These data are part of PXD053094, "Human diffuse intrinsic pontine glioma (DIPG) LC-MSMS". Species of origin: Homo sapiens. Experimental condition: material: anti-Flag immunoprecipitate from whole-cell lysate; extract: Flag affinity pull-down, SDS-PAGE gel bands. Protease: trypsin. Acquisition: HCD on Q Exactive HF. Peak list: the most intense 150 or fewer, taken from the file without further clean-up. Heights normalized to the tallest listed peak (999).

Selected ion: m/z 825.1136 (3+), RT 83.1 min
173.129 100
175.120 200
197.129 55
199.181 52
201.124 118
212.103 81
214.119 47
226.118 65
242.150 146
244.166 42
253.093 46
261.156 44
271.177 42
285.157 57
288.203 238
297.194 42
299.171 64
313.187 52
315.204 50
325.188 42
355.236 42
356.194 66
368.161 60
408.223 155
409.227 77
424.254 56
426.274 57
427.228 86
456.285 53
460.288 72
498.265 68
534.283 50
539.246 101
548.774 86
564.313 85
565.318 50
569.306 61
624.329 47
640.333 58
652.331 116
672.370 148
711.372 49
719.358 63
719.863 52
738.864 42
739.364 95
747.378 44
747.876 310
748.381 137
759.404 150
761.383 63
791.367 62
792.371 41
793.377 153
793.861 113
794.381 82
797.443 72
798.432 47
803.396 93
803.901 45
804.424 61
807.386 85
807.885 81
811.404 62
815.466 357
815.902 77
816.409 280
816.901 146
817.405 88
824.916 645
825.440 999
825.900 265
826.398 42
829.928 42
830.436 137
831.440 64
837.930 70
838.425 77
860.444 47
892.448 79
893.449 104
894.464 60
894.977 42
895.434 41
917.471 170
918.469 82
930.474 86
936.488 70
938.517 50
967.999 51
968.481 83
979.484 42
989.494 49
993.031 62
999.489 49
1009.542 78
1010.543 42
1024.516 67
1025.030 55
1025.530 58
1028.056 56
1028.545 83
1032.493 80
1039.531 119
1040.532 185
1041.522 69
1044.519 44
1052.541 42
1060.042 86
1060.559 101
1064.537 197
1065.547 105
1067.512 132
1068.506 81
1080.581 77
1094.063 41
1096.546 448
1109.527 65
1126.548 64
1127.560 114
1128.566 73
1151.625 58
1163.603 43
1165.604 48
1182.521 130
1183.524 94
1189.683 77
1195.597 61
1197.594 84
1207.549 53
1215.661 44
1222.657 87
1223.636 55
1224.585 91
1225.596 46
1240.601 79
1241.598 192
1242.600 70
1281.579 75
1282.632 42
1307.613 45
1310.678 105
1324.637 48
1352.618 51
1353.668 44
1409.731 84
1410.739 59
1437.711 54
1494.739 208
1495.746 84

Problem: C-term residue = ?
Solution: Arginine, i.e. R.

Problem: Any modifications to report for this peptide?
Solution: Yes. Modification entry: oxidation on M7.

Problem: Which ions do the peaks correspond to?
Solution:
mz,ion
175.120,y1
242.150,b3
271.177,y2-NH3
288.203,y2
355.236,b4
426.274,b5
534.283,y9 2+
797.443,y7-H2O
798.432,y7-NH3
815.466,y7
829.928,b15 2+
837.930,y14 2+
838.425,y14 2+ iso1
894.464,y15 2+
930.474,y8
967.999,y16 2+
1024.516,y17 2+
1028.056,y18-CH4SO 2+
1060.042,y18 2+
1195.597,y10
1409.731,y12
1410.739,y12 iso1

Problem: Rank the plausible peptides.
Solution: {"AGLLALM[+15.9949]LHQTIQHDPLTTDLR": 0.99}

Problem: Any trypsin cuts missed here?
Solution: No site was missed.

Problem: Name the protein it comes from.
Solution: CXXC-type zinc finger protein 1 (CXXC1, Q9P0U4), residues 630 to 651.

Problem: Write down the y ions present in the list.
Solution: y1, y2, y7, y8, y9, y10, y12, y14, y15, y16, y17 and y18.

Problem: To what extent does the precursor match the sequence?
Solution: Theoretical m/z = 825.1126, thus error = +1.2 ppm.